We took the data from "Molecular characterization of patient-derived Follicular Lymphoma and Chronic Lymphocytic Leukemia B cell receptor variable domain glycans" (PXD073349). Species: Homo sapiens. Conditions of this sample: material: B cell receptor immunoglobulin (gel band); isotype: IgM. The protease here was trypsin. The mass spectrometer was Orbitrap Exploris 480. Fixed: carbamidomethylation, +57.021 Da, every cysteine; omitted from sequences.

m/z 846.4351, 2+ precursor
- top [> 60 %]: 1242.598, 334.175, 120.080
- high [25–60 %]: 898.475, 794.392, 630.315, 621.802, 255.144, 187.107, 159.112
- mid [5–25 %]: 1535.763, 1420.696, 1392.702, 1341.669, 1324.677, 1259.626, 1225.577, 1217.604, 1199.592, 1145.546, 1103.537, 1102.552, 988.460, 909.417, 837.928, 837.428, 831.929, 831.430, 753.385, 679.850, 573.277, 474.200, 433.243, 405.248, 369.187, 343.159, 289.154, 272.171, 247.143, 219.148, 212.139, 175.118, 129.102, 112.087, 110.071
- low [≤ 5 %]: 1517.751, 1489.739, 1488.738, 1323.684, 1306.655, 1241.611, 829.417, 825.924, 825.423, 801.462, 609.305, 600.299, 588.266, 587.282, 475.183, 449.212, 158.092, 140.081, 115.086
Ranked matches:
- SVFVPPRDGFFGNPR 0.99
Molecular formula: C79H114N22O20; Measured neutral mass: 1690.856 Da; Cleavage: one end was not made by the enzyme
Peak assignments: 175.118 -> y1+; 272.171 -> y2+; 794.392 -> y7+; 909.417 -> y8+; 1259.626 -> y11+; 630.315 -> y11++; 679.850 -> y12++; 753.385 -> y13++; 187.107 -> b2+; 334.175 -> b3+; 433.243 -> b4+; 898.475 -> b8+; 1306.655 -> b12+; 1420.696 -> b13+; 1517.751 -> b14+; 158.092 -> y1-NH3+; 255.144 -> y2-NH3+; 369.187 -> y3-NH3+; 573.277 -> y5-NH3+; 1145.546 -> y10-NH3+; 1241.611 -> y11-H2O+; 1242.598 -> y11-NH3+; 621.802 -> y11-NH3++; 1341.669 -> y12-NH3+; 1488.738 -> y13-NH3+; 159.112 -> a2+; 405.248 -> a4+; 1392.702 -> a13+; 837.428 -> parent-H2O++; 219.148 -> internal VF-CO; 247.143 -> internal VF; 112.087 -> imm. R-NH3; 120.080 -> imm. F; 837.928 -> parent-H2O++ 13C; 1489.739 -> y13-NH3+ 13C